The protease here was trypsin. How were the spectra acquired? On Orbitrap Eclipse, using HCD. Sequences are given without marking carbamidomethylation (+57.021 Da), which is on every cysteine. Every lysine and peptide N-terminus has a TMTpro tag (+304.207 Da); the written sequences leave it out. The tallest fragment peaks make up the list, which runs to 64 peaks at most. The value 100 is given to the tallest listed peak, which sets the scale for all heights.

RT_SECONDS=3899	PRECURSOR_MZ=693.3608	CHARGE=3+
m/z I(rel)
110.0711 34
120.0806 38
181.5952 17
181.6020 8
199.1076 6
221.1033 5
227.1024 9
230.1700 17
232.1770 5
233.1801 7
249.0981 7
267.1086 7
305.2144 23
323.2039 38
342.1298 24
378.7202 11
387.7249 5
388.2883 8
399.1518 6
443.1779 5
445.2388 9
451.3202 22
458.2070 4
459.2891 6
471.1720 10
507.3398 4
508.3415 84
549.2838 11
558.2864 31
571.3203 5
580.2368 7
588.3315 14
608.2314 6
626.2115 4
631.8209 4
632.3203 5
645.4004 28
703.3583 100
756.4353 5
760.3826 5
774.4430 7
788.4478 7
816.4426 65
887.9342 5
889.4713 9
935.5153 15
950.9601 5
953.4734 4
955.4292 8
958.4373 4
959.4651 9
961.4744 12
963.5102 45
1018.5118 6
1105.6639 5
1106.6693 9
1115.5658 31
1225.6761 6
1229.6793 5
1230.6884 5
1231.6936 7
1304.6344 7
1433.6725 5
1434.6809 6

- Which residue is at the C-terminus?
  It is lysine (K).

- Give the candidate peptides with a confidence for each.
    PGEDLFPEDEHGK [99%]

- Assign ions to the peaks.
  110.0711  immonium H
120.0806  immonium F
199.1076  PE-28 internal
227.1024  PE internal
249.0981  EH-18 internal
267.1086  EH internal
305.2144  intact tag
323.2039  y3^2
342.1298  PED internal
378.7202  y4-18^2
387.7249  y4^2
445.2388  y5^2
451.3202  y1
459.2891  b2
471.1720  PEDE internal
508.3415  y2
549.2838  y7-18^2
558.2864  y7^2
588.3315  b3
608.2314  PEDEH internal
631.8209  y8^2
632.3203  y8^2 M+1
645.4004  y3
703.3583  b4
756.4353  y4-18
774.4430  y4
788.4478  a5
816.4426  b5
889.4713  y5
935.5153  a6
963.5102  b6
1018.5118  y6
1115.5658  y7
1304.6344  b9
1433.6725  b10
1434.6809  b10 M+1